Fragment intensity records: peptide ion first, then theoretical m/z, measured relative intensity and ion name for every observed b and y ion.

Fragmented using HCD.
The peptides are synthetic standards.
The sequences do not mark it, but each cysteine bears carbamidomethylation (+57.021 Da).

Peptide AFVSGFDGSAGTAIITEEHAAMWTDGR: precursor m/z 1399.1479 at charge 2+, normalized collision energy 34
#1 175.119 / 241 [y1]
#2 219.113 / 718 [b2]
#3 232.140 / 1000 [y2]
#4 318.181 / 291 [b3]
#5 347.167 / 188 [y3]
#6 448.215 / 368 [y4]
#7 634.294 / 516 [y5]
#8 765.335 / 590 [y6]
#9 836.372 / 528 [y7]
#10 907.409 / 625 [y8]
#11 1044.468 / 708 [y9]
#12 1173.511 / 445 [y10]
#13 1302.553 / 250 [y11]
#14 1403.601 / 701 [y12]
#15 1516.685 / 628 [y13]
#16 1629.769 / 296 [y14]
#17 1700.806 / 249 [y15]
#18 1929.912 / 203 [y18]

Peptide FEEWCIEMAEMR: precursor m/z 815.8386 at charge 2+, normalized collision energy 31
#1 175.119 / 1000 [y1]
#2 277.118 / 482 [b2]
#3 306.159 / 174 [y2]
#4 383.665 / 12 [y6^2+]
#5 406.161 / 341 [b3]
#6 435.202 / 98 [y3]
#7 440.207 / 102 [y7^2+]
#8 506.239 / 195 [y4]
#9 592.240 / 20 [b4]
#10 613.262 / 31 [y9^2+]
#11 637.280 / 248 [y5]
#12 752.271 / 56 [b5]
#13 766.322 / 349 [y6]
#14 865.355 / 5 [b6]
#15 879.406 / 388 [y7]
#16 1039.437 / 403 [y8]
#17 1125.438 / 34 [b8]
#18 1225.516 / 292 [y9]
#19 1354.559 / 204 [y10]

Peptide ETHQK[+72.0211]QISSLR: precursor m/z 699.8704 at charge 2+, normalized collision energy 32
#1 175.119 / 478 [y1]
#2 231.098 / 32 [b2]
#3 288.203 / 77 [y2]
#4 368.156 / 264 [b3]
#5 375.235 / 131 [y3]
#6 462.267 / 496 [y4]
#7 469.241 / 50 [b7^2+]
#8 496.215 / 186 [b4]
#9 516.296 / 72 [y8^2+]
#10 575.351 / 316 [y5]
#11 584.825 / 1000 [y9^2+]
#12 635.349 / 252 [y10^2+]
#13 696.331 / 98 [b5]
#14 703.410 / 425 [y6]
#15 824.390 / 74 [b6]
#16 903.526 / 728 [y7]
#17 937.474 / 60 [b7]
#18 1024.506 / 22 [b8]
#19 1031.584 / 734 [y8]
#20 1168.643 / 113 [y9]
#21 1224.622 / 26 [b10]

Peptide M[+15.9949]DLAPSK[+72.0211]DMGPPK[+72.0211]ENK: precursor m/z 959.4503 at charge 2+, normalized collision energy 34
#1 147.113 / 114 [y1]
#2 261.156 / 268 [y2]
#3 263.070 / 572 [b2]
#4 376.154 / 1000 [b3]
#5 544.244 / 92 [b5]
#6 544.258 / 92 [y9^2+]
#7 590.314 / 105 [y4]
#8 687.367 / 107 [y5]
#9 784.420 / 653 [y6]
#10 841.441 / 327 [y7]
#11 972.482 / 384 [y8]
#12 1087.509 / 124 [y9]
#13 1471.710 / 799 [y12]

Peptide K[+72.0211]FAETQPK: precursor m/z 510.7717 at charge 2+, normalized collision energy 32
#1 147.113 / 81 [y1]
#2 244.166 / 673 [y2]
#3 348.192 / 292 [b2]
#4 372.224 / 32 [y3]
#5 419.229 / 186 [b3]
#6 473.272 / 158 [y4]
#7 548.271 / 54 [b4]
#8 602.314 / 183 [y5]
#9 673.352 / 1000 [y6]
#10 777.378 / 86 [b6]
#11 820.420 / 468 [y7]
#12 874.430 / 12 [b7]

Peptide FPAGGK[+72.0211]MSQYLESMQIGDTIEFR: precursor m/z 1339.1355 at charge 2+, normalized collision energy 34
#1 175.119 / 977 [y1]
#2 245.128 / 360 [b2]
#3 316.166 / 198 [b3]
#4 322.187 / 615 [y2]
#5 630.325 / 280 [b6]
#6 665.362 / 1000 [y5]
#7 837.410 / 702 [y7]
#8 1425.668 / 238 [y12]
#9 1538.752 / 420 [y13]

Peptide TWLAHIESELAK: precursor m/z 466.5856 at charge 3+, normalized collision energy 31
#1 147.113 / 575 [y1]
#2 218.150 / 279 [y2]
#3 288.134 / 601 [b2]
#4 305.161 / 70 [b5^2+]
#5 331.234 / 77 [y3]
#6 401.218 / 46 [b3]
#7 463.751 / 1000 [y8^2+]
#8 472.255 / 18 [b4]
#9 499.269 / 400 [y9^2+]
#10 534.261 / 16 [b9^2+]
#11 547.309 / 118 [y5]
#12 555.811 / 558 [y10^2+]
#13 609.314 / 23 [b5]
#14 648.851 / 191 [y11^2+]
#15 676.351 / 415 [y6]
#16 789.435 / 474 [y7]
#17 926.494 / 49 [y8]
#18 997.531 / 45 [y9]
#19 1067.516 / 59 [b9]
#20 1180.600 / 21 [b10]

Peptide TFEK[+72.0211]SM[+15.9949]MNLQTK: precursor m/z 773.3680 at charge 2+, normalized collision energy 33
#1 147.113 / 721 [y1]
#2 248.160 / 437 [y2]
#3 249.123 / 639 [b2]
#4 578.282 / 161 [b4]
#5 603.346 / 259 [y5]
#6 881.422 / 197 [y7]
#7 968.454 / 1000 [y8]
#8 1168.570 / 412 [y9]
#9 1297.613 / 376 [y10]

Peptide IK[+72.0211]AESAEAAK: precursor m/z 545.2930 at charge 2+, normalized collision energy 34
#1 147.113 / 97 [y1]
#2 218.150 / 88 [y2]
#3 289.187 / 115 [y3]
#4 314.207 / 220 [b2]
#5 385.245 / 58 [b3]
#6 401.203 / 40 [b7^2+]
#7 418.230 / 57 [y4]
#8 488.751 / 139 [y9^2+]
#9 489.267 / 40 [y5]
#10 514.287 / 14 [b4]
#11 576.299 / 137 [y6]
#12 672.356 / 12 [b6]
#13 705.341 / 228 [y7]
#14 776.378 / 1000 [y8]
#15 801.399 / 23 [b7]
#16 872.436 / 6 [b8]
#17 976.495 / 281 [y9]

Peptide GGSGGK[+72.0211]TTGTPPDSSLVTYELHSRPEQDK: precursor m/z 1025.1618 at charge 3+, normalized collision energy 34
#1 316.125 / 34 [b5]
#2 516.241 / 55 [b6]
#3 616.294 / 98 [y5]
#4 617.289 / 58 [b7]
#5 718.337 / 29 [b8]
#6 751.865 / 32 [y12^2+]
#7 772.395 / 52 [y6]
#8 801.400 / 46 [y13^2+]
#9 859.427 / 140 [y7]
#10 876.406 / 34 [b10]
#11 944.974 / 142 [y16^2+]
#12 996.486 / 116 [y8]
#13 1002.487 / 43 [y17^2+]
#14 1051.013 / 140 [y18^2+]
#15 1099.540 / 1000 [y19^2+]
#16 1109.570 / 101 [y9]
#17 1150.064 / 65 [y20^2+]
#18 1178.574 / 45 [y21^2+]
#19 1229.098 / 87 [y22^2+]
#20 1229.596 / 71 [b24^2+]
#21 1238.612 / 60 [y10]
#22 1279.622 / 68 [y23^2+]
#23 1401.676 / 102 [y11]
#24 1502.723 / 168 [y12]
#25 1601.792 / 56 [y13]
#26 1714.876 / 34 [y14]

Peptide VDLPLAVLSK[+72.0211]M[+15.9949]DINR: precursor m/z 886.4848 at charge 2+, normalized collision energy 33
#1 175.119 / 173 [y1]
#2 215.103 / 161 [b2]
#3 289.162 / 154 [y2]
#4 328.187 / 113 [b3]
#5 402.246 / 242 [y3]
#6 425.239 / 174 [b4]
#7 517.273 / 124 [y4]
#8 532.774 / 16 [y8^2+]
#9 538.324 / 56 [b5]
#10 609.361 / 212 [b6]
#11 664.308 / 155 [y5]
#12 708.429 / 107 [b7]
#13 722.895 / 142 [y12^2+]
#14 779.437 / 18 [y13^2+]
#15 821.513 / 12 [b8]
#16 864.424 / 205 [y6]
#17 951.456 / 817 [y7]
#18 1064.541 / 1000 [y8]
#19 1163.609 / 597 [y9]
#20 1234.646 / 546 [y10]
#21 1347.730 / 177 [y11]
#22 1444.783 / 252 [y12]
#23 1557.867 / 17 [y13]

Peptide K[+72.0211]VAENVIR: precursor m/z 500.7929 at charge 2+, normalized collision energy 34
#1 175.119 / 559 [y1]
#2 288.203 / 728 [y2]
#3 300.192 / 189 [b2]
#4 371.229 / 144 [b3]
#5 387.271 / 141 [y3]
#6 501.314 / 1000 [y4]